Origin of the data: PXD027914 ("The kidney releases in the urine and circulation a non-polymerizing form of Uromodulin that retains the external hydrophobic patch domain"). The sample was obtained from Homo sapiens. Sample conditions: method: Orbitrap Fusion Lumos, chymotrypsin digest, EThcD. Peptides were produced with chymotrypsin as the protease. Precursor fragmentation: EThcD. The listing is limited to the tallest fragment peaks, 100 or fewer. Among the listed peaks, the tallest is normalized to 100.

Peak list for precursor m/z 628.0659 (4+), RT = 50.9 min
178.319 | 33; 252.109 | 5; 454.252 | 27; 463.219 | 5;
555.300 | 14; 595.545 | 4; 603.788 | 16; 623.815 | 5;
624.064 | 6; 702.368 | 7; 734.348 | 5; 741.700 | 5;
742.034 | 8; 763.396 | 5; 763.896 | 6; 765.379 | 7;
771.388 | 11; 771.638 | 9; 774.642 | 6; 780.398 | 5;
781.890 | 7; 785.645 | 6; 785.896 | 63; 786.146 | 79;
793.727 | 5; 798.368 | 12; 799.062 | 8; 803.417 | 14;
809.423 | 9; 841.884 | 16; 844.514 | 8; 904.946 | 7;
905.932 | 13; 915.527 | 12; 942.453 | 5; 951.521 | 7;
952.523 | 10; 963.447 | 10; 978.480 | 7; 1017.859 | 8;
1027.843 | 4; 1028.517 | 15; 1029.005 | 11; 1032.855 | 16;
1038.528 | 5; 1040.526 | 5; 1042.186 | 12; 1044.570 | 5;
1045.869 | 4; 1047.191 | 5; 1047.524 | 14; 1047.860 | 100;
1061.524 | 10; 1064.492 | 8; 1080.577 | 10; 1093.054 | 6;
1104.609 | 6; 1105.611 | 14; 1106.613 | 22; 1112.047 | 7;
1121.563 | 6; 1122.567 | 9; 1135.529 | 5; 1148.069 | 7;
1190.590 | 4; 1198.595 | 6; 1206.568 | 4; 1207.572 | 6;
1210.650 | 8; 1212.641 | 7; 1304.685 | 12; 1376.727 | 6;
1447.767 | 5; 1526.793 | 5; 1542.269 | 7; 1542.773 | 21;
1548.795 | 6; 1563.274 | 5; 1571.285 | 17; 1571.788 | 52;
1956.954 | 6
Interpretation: NHGKTFTC(cam)TAAYPESKTPLTATL
Match probability: 99%
Mass error: +1.0 ppm
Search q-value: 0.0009
From protein: Immunoglobulin heavy constant alpha 1 (IGHA1, P01876)
Location: 197-219
Taxon: Homo sapiens
Measured neutral mass: 2508.234 Da
Peaks accounted for: 252.11 is b2; 454.25 is c4; 555.30 is c5; 603.79 is c11^2; 702.37 is c6; 741.70 is c20^3; 742.03 is c20^3 iso1; 765.38 is c21^3; 793.73 is z22^3; 798.37 is c14^2; 799.06 is y22^3; 803.42 is c7; 841.88 is c15^2; 844.51 is y8; 904.95 is z17^2; 905.93 is c16^2; 915.53 is z9; 963.45 is c8; 978.48 is z18^2; 1029.01 is z19^2; 1044.57 is z10; 1061.52 is c19^2; 1064.49 is c9; 1093.05 is z20^2; 1112.05 is c20^2; 1121.56 is z21^2; 1135.53 is c10; 1206.57 is c11; 1207.57 is c11 iso1; 1304.69 is z12; 1376.73 is z13+H; 1447.77 is z14+H; 1956.95 is z18+H